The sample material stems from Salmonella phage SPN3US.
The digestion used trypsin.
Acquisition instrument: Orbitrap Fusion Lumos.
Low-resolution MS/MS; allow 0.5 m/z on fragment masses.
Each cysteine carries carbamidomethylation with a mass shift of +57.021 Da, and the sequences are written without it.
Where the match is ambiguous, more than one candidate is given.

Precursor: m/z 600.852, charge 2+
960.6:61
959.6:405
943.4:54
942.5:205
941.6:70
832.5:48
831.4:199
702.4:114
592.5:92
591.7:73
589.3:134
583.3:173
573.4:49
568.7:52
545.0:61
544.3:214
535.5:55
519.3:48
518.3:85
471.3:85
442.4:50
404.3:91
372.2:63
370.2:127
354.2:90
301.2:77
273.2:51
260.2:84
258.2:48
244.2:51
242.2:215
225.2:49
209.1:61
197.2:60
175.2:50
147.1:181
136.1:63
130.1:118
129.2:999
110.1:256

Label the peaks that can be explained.
147.1 y1 +K, 260.2 y2 +L, 404.3 y4 +GS, 518.3 y5 +N, 589.3 y6 +A, 702.4 y7 +L, 831.4 y8 +E, 959.6 y9 +Q, 544.3 y10^2 +K, 242.2 b2 +LK, 370.2 b3 +Q, 129.2 y1-18, 942.5 y9-17, 225.2 b2-17, 832.5 y8 iso1, 943.4 y9-17 iso1, 960.6 y9 iso1

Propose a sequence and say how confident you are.
LKQELANGSLK, probability 99%

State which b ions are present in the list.
b2 and b3.

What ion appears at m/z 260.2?
The annotation at m/z 260.2 is y2, which stands for the last 2 residues (LK), charge 1+.

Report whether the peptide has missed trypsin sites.
Count: 1. Location: after K2.

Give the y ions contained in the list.
y1, y2, y4, y5, y6, y7, y8, y9 and y10.